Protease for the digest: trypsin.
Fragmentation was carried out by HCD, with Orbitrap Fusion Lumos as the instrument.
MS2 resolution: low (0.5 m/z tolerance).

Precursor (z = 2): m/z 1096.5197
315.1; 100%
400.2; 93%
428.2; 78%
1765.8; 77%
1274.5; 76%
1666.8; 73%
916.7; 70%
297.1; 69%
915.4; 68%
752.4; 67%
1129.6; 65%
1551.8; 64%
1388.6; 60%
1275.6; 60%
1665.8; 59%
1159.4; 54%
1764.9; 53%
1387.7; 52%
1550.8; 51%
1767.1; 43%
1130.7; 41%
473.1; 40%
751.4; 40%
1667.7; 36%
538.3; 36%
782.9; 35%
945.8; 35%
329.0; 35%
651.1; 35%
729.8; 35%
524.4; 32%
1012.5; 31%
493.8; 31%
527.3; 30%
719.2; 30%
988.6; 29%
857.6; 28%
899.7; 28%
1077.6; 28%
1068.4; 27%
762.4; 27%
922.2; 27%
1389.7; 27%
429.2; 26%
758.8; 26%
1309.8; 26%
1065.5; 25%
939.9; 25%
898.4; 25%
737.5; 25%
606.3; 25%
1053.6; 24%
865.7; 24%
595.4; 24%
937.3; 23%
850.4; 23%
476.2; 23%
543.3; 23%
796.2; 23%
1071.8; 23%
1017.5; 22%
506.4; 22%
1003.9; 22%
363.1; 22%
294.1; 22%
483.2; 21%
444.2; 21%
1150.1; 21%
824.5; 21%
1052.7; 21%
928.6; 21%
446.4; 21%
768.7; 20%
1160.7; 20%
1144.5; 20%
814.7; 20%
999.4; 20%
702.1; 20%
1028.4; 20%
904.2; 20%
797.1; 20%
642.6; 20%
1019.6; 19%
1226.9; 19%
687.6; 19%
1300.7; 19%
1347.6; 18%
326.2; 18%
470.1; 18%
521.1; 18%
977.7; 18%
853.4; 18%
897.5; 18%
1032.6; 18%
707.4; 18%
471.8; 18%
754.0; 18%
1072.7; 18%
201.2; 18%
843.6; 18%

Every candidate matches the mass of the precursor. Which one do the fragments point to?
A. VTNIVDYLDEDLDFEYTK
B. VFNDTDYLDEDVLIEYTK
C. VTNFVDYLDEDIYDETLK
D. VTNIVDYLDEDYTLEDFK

D - VTNIVDYLDEDYTLEDFK.

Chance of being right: 0.99
Fragment assignments:
y2 +FK 294.1
y4 +ED 538.3
y5 +L 651.1
y6 +T 752.4
y7 +Y 915.4
y9 +ED 1159.4
y10 +D 1274.5
y11 +L 1387.7
y12 +Y 1550.8
y13 +D 1665.8
y14 +V 1764.9
b2 +VT 201.2
b3 +N 315.1
b4 +I 428.2
b5 +V 527.3
b6 +D 642.6
y7-H2O 897.5
y7-NH3 898.4
b3-H2O 297.1
b10-H2O 1144.5
b15-H2O 1765.8
b4 isotope 429.2
y10 isotope 1275.6
y13 isotope 1666.8